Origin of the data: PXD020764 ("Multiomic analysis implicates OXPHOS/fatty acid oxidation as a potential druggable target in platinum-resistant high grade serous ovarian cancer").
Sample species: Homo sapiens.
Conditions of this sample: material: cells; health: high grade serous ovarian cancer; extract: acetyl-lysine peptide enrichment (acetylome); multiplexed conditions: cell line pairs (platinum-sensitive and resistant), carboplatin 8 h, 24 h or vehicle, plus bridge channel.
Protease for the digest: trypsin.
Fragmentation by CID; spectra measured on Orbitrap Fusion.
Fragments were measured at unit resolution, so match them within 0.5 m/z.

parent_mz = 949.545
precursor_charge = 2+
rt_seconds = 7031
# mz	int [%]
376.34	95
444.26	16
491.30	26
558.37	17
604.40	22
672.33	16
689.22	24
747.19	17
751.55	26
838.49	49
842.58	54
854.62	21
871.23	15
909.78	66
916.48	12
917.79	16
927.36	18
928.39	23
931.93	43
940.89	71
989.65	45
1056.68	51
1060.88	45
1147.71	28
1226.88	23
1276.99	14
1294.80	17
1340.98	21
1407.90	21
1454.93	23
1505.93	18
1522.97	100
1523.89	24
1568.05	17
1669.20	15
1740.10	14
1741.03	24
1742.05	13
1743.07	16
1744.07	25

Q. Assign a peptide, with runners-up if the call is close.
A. [TMT6plex]-TLNNK[Acetyl]FASFIDK[TMT6plex]
Match confidence: secure

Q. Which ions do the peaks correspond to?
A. {"1522.97": "b11", "376.34": "y1", "940.89": "p-H2O++", "909.78": "y6", "842.58": "b5", "1056.68": "y7", "838.49": "y5", "1060.88": "b7", "989.65": "b6", "1147.71": "b8", "491.30": "y2", "751.55": "y4", "1523.89": "b11 iso1", "1454.93": "y10", "1226.88": "y8", "604.40": "y3", "1340.98": "y9", "1407.90": "b10", "1505.93": "b11-NH3", "1294.80": "b9", "1568.05": "y11", "558.37": "b3", "672.33": "b4", "444.26": "b2"}

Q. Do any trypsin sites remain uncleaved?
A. Zero.

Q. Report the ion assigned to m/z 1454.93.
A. The peak at m/z 1454.93 is y10: the last 10 residues (NNKFASFIDK), charge 1+.

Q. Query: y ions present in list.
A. y1, y2, y3, y4, y5, y6, y7, y8, y9, y10 and y11.

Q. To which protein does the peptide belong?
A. Keratin, type II cytoskeletal 75 (KRT75, O95678), residues 155 to 166 (shared; other genes: 11).